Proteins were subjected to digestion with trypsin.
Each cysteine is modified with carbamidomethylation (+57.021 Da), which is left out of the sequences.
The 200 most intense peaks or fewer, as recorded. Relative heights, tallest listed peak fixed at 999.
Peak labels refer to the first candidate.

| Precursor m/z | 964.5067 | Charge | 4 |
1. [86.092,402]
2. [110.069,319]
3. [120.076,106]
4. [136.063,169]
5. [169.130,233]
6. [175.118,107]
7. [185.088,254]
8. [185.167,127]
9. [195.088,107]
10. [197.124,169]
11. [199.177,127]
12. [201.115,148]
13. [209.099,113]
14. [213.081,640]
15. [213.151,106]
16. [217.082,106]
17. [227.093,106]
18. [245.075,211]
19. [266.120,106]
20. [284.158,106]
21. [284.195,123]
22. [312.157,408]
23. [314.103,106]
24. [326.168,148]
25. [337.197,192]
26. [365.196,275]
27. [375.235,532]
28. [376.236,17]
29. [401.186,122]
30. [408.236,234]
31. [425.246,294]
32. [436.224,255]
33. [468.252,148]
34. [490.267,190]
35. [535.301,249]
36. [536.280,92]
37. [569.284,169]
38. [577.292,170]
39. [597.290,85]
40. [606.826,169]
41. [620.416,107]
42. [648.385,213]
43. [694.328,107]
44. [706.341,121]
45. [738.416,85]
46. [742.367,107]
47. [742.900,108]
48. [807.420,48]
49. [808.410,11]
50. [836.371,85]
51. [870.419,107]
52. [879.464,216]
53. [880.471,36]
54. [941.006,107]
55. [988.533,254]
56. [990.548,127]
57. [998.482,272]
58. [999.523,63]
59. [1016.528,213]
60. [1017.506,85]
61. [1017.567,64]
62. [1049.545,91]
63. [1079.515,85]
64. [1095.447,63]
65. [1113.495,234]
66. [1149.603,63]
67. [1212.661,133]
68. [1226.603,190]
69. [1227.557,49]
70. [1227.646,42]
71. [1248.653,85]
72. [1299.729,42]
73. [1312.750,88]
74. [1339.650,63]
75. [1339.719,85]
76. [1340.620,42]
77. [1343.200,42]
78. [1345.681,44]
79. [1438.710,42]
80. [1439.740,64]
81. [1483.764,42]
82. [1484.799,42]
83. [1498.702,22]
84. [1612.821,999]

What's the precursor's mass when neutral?
3853.998 Da = 4 × (m/z − 1.00728).

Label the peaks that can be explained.
175.118 y1 +R
375.235 y3 +LS
490.267 y4 +D
577.292 y5 +S
706.341 y6 +E
998.482 y8 +EY
1113.495 y9 +D
1226.603 y10 +L
1339.650 y11 +I
1438.710 y12 +V
988.533 y17++
365.196 b4
436.224 b5 +A
535.301 b6 +V
648.385 b7 +L
808.410 b8 +C
879.464 b9 +A
1016.528 b10 +H
1212.661 b12 +PV
606.826 b12++
1483.764 b15 +VGD
742.367 b15++
1612.821 b16 +E
1227.646 b35+++
1095.447 y9-H2O
1484.799 b29-H2O++
337.197 a4
408.236 a5
195.088 GH internal
217.082 ES internal
245.075 DE internal
284.195 AVL internal
312.157 PDV internal
425.246 LPDV internal
468.252 PVVGD internal
597.290 PVVGDE internal
110.069 immonium H
376.236 y3 isotope
880.471 b9 isotope

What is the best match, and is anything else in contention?
GLGHAVLCAHPVVGDEPVAVILPDVILDEYESDLSR (0.99)